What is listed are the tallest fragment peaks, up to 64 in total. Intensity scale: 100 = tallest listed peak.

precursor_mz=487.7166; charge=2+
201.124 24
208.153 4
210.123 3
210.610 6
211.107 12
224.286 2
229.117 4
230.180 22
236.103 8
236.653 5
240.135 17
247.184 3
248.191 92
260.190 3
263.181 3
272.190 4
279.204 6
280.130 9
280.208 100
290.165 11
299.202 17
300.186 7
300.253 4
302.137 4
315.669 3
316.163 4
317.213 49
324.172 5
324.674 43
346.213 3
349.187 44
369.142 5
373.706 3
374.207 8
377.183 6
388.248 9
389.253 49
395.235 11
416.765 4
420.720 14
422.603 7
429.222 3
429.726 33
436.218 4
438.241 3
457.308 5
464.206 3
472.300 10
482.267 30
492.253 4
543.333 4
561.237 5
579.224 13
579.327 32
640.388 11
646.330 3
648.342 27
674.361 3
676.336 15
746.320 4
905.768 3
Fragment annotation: [(280.21, "y2 +VR[Label:13C(6)]"), (395.24, "y3 +D"), (482.27, "y4 +S"), (579.33, "y5 +P"), (290.17, "y5^2"), (746.32, "y6 +S[Phospho]"), (229.12, "b2 +EV"), (263.18, "y2-NH3"), (648.34, "y6-H3PO4"), (324.67, "y6-H3PO4^2"), (374.21, "y7-H3PO4^2"), (211.11, "b2-H2O"), (201.12, "a2"), (302.14, "internal-SDV")]
Interpretation: EVS[Phospho]PSDVR[Label:13C(6)] (0.99)
Elemental formula: C30[13C]6H62N11O18P; Mass error: -2.7 ppm; Share of listed intensity explained: 37%; Protein's organism: Homo sapiens; Neutral mass: 973.419 Da; Order not fixed by the main ion series: E1-V2, V7-R8

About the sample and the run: The sample originates from Homo sapiens. Conditions of this sample: strain: Jurkat (CD22BBz CAR clone) co-incubated with NALM6; material: cells; time: 15 min co-incubation; extract: phosphopeptides (TiO2 and Fe-NTA enrichment); fraction: high pH fraction 5. Proteolysis was carried out with trypsin. MS/MS on Q Exactive HF-X, fragmentation by HCD.